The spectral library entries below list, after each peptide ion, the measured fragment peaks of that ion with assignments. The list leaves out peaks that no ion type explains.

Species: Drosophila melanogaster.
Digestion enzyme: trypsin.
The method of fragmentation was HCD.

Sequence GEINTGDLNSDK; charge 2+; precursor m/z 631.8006
129.103=4262 y1-H2O
147.114=2596 y1
159.077=4622 a2
187.072=7500 b2
273.120=1809 int. NTG
300.156=1605 b3
349.173=1786 y3
463.217=2878 y4
576.301=3499 y5
691.329=1562 y6
748.351=8981 y7
849.399=8986 y8
945.436=2694 y9-H2O
946.418=5574 y9-NH3
963.443=10000 y9
1076.529=2011 y10
How sure: confident